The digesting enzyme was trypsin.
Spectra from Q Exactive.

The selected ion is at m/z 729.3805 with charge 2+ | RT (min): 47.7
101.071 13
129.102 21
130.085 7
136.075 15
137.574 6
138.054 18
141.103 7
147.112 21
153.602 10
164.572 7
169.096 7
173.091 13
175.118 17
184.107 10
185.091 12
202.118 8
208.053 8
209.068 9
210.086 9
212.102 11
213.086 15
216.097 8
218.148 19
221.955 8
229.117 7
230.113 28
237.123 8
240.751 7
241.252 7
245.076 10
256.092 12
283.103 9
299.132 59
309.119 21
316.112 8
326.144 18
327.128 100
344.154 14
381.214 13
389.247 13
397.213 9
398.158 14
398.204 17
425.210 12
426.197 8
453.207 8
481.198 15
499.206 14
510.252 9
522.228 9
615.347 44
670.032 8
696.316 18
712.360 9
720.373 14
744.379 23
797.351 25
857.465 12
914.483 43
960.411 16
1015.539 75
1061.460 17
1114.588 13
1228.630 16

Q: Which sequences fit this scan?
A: QTNVTGLEPETLR
Chance of being right: 99%
Close rivals: nothing close

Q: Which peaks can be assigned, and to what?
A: y_1+ = 175.118, y_3+ = 389.247, y_5+ = 615.347, y_6+ = 744.379, y_7+ = 857.465, y_8+ = 914.483, y_9+ = 1015.539, y_10+ = 1114.588, y_11+ = 1228.630, b_2+ = 230.113, b_3+ = 344.154, b_2-H2O+ = 212.102, b_2-NH3+ = 213.086, b_3-H2O+ = 326.144, b_3-NH3+ = 327.128, b_4-H2O+ = 425.210, b_4-NH3+ = 426.197, a_1+ = 101.071, a_2+ = 202.118, p-H2O++ = 720.373, internal-TN = 216.097

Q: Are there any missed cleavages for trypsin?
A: Missed sites: 0.